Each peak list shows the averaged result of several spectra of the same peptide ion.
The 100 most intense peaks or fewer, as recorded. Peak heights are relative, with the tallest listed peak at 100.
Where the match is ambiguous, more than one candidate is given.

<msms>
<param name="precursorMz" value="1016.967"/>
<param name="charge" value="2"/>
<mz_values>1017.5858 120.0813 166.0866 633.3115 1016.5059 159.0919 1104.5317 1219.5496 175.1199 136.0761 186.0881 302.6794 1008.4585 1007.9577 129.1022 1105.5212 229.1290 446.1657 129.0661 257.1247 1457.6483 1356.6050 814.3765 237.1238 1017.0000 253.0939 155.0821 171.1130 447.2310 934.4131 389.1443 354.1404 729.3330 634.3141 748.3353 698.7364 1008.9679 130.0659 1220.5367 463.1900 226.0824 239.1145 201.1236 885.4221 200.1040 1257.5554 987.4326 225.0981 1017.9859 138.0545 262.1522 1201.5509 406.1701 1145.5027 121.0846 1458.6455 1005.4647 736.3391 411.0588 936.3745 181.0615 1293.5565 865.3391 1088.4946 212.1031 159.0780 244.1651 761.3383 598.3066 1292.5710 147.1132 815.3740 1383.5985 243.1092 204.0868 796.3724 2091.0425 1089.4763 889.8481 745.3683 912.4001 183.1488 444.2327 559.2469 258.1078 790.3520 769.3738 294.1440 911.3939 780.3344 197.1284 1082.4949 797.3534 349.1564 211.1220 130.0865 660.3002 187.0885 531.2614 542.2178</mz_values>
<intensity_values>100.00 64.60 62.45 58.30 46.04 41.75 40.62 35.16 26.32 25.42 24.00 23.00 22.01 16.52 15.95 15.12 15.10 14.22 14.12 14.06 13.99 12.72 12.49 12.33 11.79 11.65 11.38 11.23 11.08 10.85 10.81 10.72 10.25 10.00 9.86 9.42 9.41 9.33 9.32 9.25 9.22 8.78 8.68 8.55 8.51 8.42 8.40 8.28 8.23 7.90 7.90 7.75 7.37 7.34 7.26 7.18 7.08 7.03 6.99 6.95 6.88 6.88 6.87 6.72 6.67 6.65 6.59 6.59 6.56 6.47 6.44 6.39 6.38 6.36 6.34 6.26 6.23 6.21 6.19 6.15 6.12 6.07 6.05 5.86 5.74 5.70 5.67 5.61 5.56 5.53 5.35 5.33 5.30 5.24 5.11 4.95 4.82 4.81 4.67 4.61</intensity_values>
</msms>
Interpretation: QNYGITHN(+0.98)GIWDWGQSR (confidence 99%)
Modifications: deamidation on N8; Explained intensity: 47%; Bond coverage: 13 of 16
Fragment annotation: 175.1199 = y1, 262.1522 = y2, 447.2310 = y4, 633.3115 = y5, 748.3353 = y6, 934.4131 = y7, 1104.5317 = y9, 1219.5496 = y10, 1356.6050 = y11, 1457.6483 = y12, 729.3330 = y12++, 243.1092 = b2, 406.1701 = b3, 463.1900 = b4, 814.3765 = b7, 1201.5509 = y10-H2O, 225.0981 = b2-H2O, 226.0824 = b2-NH3, 389.1443 = b3-NH3, 446.1657 = b4-NH3, 559.2469 = b5-NH3, 660.3002 = b6-NH3, 796.3724 = b7-H2O, 797.3534 = b7-NH3, 911.3939 = b8-H2O, 912.4001 = b8-NH3, 1082.4949 = b10-NH3, 1383.5985 = b12-NH3, 1007.9577 = prec-H2O++, 171.1130 = int(GI), 186.0881 = int(GQ), 211.1220 = int(TH-CO), 239.1145 = int(TH), 253.0939 = int(HN(+0.98)), 354.1404 = int(THN(+0.98)), 136.0761 = imm. Y, 159.0919 = imm. W, 187.0885 = int(GQ) 13C, 634.3141 = y5 13C, 815.3740 = b7 13C, 1008.4585 = prec-H2O++ 13C, 1008.9679 = prec-H2O++ 13C2, 1105.5212 = y9 13C, 1220.5367 = y10 13C, 1458.6455 = y12 13C

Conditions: The sample was obtained from Escherichia coli. These are HCD spectra.